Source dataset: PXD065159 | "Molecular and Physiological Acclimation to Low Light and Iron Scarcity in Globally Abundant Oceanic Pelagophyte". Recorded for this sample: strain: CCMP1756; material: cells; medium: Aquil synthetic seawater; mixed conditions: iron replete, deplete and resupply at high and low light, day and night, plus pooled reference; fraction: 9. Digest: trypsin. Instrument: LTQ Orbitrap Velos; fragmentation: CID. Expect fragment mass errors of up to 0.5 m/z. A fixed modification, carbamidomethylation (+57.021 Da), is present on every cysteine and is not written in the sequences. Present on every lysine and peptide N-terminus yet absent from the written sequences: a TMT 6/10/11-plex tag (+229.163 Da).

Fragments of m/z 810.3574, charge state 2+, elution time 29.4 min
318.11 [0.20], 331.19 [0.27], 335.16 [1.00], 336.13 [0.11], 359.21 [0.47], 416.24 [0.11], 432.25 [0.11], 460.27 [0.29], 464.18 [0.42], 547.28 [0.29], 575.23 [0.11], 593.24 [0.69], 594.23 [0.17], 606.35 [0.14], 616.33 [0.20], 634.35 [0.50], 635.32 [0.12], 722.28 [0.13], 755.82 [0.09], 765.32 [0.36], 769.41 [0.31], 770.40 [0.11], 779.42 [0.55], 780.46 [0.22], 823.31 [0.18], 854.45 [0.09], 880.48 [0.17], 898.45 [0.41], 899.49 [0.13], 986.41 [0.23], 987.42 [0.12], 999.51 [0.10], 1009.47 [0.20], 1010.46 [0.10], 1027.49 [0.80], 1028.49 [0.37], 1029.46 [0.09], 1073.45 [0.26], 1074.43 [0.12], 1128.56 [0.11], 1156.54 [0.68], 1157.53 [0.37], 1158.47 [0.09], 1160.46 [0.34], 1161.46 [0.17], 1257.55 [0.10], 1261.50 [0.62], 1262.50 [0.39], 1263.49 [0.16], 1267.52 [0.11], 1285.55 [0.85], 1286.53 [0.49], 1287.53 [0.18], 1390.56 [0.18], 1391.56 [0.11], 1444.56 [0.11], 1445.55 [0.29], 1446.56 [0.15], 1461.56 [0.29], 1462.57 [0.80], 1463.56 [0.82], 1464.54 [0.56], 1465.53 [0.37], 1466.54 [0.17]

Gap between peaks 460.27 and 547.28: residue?
Gap of 87.01 observed, consistent with residue mass 87.03 for serine (S).

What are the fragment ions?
[(318.11, "y2-NH3+"), (331.19, "a1+"), (335.16, "y2+"), (359.21, "b1+"), (432.25, "a2+"), (460.27, "b2+"), (464.18, "y3+"), (547.28, "b3+"), (575.23, "y4-H2O+"), (593.24, "y4+"), (594.23, "y4+ iso1"), (606.35, "a4+"), (616.33, "b4-H2O+"), (634.35, "b4+"), (635.32, "b4+ iso1"), (722.28, "y5+"), (779.42, "b5-H2O+"), (780.46, "b5-H2O+ iso1"), (823.31, "y6+"), (880.48, "b6-H2O+"), (898.45, "b6+"), (899.49, "b6+ iso1"), (986.41, "y7+"), (987.42, "y7+ iso1"), (999.51, "a7+"), (1009.47, "b7-H2O+"), (1010.46, "b7-H2O+ iso1"), (1027.49, "b7+"), (1028.49, "b7+ iso1"), (1073.45, "y8+"), (1074.43, "y8+ iso1"), (1128.56, "a8+"), (1156.54, "b8+"), (1157.53, "b8+ iso1"), (1160.46, "y9+"), (1161.46, "y9+ iso1"), (1257.55, "a9+"), (1261.50, "y10+"), (1262.50, "y10+ iso1"), (1267.52, "b9-H2O+"), (1285.55, "b9+"), (1286.53, "b9+ iso1"), (1445.55, "b10+"), (1446.56, "b10+ iso1")]

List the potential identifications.
ETSSYTEEECR, 99%

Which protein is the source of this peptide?
Urea transporter (PCAL00307_LOCUS14949, A0A7S4A030), residues 276 to 286 (shared; other genes: 1).

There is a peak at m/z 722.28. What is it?
m/z 722.28: y5+, the last 5 residues (EEECR), charge 1+.

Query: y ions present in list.
y2, y3, y4, y5, y6, y7, y8, y9 and y10.

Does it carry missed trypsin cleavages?
No.